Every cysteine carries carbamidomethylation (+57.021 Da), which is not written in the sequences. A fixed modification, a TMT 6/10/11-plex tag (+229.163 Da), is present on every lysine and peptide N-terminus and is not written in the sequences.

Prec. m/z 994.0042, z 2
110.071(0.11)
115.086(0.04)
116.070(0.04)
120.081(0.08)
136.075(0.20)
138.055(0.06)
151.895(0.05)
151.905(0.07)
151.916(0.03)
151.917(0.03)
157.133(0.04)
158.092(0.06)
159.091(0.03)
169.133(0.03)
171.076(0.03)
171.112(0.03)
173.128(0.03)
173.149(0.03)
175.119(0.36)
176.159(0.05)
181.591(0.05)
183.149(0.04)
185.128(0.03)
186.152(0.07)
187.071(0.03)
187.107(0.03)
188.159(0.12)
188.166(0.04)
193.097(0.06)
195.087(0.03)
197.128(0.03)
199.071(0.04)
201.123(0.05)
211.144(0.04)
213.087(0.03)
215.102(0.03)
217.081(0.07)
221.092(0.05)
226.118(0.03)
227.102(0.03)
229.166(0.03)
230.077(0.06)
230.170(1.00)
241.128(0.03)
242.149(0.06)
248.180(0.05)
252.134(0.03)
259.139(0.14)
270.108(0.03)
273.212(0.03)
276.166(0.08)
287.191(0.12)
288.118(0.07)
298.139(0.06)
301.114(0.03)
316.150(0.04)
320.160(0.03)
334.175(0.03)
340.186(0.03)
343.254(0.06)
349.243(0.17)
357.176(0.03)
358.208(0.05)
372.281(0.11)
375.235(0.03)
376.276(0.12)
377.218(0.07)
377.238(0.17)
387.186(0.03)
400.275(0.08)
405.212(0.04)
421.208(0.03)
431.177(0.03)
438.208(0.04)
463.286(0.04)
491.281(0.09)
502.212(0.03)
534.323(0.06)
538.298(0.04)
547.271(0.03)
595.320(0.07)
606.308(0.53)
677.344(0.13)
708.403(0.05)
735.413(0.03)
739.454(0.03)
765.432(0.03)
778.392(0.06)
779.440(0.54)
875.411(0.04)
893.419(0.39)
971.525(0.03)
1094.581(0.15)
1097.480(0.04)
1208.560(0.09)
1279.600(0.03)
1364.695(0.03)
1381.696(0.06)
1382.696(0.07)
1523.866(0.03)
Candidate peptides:
1. FNDATDVTDALGYVTR 99%
Calculated mass: 1985.9897 Da; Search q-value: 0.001
Fragment annotation: 175.12 = y1+, 276.17 = y2+, 375.24 = y3+, 538.30 = y4+, 595.32 = y5+, 708.40 = y6+, 779.44 = y7+, 1094.58 = y10+, 1381.70 = y13+, 377.24 = b1+, 491.28 = b2+, 606.31 = b3+, 677.34 = b4+, 778.39 = b5+, 893.42 = b6+, 1208.56 = b9+, 1279.60 = b10+, 158.09 = y1-NH3+, 259.14 = y2-NH3+, 358.21 = y3-NH3+, 875.41 = b6-H2O+, 349.24 = a1+, 463.29 = a2+, 157.13 = internal AL-CO, 171.11 = internal LG, 173.13 = internal VT-CO, 185.13 = internal AL, 187.07 = internal DA, 187.11 = internal DV-CO, 193.10 = internal GY-CO, 199.07 = internal TD-H2O, 201.12 = internal VT, 215.10 = internal DV, 217.08 = internal TD, 221.09 = internal GY, 230.08 = internal ND, 242.15 = internal ALG, 270.11 = internal DAT-H2O, 288.12 = internal DAT, 298.14 = internal TDV-H2O, 301.11 = internal NDA, 316.15 = internal TDV, 320.16 = internal GYV, 334.18 = internal LGY, 357.18 = internal DALG, 387.19 = internal ATDV, 405.21 = internal ALGY, 421.21 = internal GYVT, 431.18 = internal DVTD, 120.08 = immonium F, 136.08 = immonium Y, 230.17 = intact tag, 1382.70 = y13+ isotope

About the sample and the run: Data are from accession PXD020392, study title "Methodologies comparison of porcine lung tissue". The material is from Sus scrofa domesticus. Conditions of this sample: material: lung tissue; tmt mix: control and hydrogen sulfide inhalation lung samples; fraction: fraction 4. Protease for the digest: trypsin. Precursors were fragmented using HCD; instrument: Orbitrap Fusion Lumos.